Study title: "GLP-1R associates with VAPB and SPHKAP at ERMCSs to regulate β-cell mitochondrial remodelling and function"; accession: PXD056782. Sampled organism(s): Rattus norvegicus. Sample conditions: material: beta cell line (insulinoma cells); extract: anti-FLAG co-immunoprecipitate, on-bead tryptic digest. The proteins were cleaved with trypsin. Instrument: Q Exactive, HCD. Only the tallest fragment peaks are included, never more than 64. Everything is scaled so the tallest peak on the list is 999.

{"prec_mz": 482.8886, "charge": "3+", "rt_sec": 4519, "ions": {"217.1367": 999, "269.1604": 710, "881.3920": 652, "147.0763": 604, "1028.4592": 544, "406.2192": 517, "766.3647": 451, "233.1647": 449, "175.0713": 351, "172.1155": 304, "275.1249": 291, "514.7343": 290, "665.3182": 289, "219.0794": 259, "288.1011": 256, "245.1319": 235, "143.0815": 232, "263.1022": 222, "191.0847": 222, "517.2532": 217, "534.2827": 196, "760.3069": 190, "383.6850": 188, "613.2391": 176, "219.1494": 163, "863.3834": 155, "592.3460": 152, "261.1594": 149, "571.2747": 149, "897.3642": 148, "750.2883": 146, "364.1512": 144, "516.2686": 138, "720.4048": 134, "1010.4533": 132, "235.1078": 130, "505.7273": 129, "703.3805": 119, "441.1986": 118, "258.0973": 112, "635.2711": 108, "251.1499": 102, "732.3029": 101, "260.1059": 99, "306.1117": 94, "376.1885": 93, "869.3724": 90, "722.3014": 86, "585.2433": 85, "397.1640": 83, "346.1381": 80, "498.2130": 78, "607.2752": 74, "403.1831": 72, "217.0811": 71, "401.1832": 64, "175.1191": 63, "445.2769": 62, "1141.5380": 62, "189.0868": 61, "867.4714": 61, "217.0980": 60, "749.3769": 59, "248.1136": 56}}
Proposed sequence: SSMLFDTMQHHL [99%]
Elemental formula: C62H95N17O19S2
Calculated monoisotopic mass: 1445.6432 Da
Mass error: +0.6 ppm
Intensity explained: 78%
From protein: Microtubule-associated protein 1B (Map1b, P15205)
Protein positions: 1827-1838
Protein's organism: Rattus norvegicus
Measured neutral mass: 1445.644 Da
Specificity: one end was not made by the enzyme
Residues whose order the peaks leave open: H11-L12
Peaks accounted for: 217.14 [internal-ML-CO] | 269.16 [y2] | 881.39 [y7] | 147.08 [a2] | 1028.46 [y8] | 406.22 [y3] | 766.36 [y6] | 233.16 [internal-LF-CO] | 175.07 [b2] | 275.12 [internal-HH] | 514.73 [y8^2] | 665.32 [y5] | 219.08 [internal-SM] | 288.10 [b3-H2O] | 245.13 [internal-ML] | 263.10 [internal-FD] | 191.08 [internal-SM-CO] | 517.25 [y4-NH3] | 534.28 [y4] | 383.69 [y6^2] | 863.38 [y7-H2O] | 261.16 [internal-LF] | 571.27 [y9^2] | 364.15 [internal-FDT] | 516.27 [y4-H2O] | 1010.45 [y8-H2O] | 235.11 [internal-FD-CO] | 505.73 [y8-H2O^2] | 441.20 [y7^2] | 251.15 [y2-H2O] | 260.11 [internal-MQ] | 306.11 [b3] | 376.19 [internal-LFD] | 397.16 [internal-MQH] | 346.14 [internal-FDT-H2O] | 498.21 [internal-TMQH] | 403.18 [internal-QHH] | 217.08 [internal-DT] | 401.18 [b4-H2O] | 1141.54 [y9] | 189.09 [internal-DT-CO]